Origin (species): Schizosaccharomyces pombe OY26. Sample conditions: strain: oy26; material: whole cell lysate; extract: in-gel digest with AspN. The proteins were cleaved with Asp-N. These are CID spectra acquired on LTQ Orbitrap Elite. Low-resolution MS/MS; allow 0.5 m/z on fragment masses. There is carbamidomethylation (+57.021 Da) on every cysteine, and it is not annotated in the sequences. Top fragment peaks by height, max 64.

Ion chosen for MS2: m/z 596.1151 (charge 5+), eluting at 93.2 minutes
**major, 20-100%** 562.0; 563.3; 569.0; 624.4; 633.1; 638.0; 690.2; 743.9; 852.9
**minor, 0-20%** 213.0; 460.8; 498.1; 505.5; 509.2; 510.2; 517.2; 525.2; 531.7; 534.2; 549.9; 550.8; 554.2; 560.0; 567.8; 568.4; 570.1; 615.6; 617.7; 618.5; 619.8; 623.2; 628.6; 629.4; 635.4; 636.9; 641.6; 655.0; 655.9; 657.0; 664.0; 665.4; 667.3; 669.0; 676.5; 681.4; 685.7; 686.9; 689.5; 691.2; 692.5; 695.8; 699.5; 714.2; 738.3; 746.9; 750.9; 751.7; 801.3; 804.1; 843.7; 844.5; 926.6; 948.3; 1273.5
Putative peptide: DPISRFCSYFPDINAAITKRNHKLL, 99%
Modified residues: only the fixed ones; Calculated monoisotopic mass: 2975.5440 Da; Precursor mass error: -1.6 ppm; Matched intensity: 49%; Backbone bonds with an ion: 10 of 24; Neutral mass: 2975.539 Da
Fragment ions: 569.0 y15^3 or b5 | 852.9 y15^2 | 690.2 y12^2 | 633.1 y11^2 | 562.0 y9^2 | 624.4 y5 | 746.9 y13^2 | 804.1 y14^2 | 617.7 y16^3 | 681.4 y12-17^2 or y12-18^2 | 843.7 y15-18^2 | 498.1 y13^3 | 505.5 y8^2 | 213.0 b2 | 1273.5 b10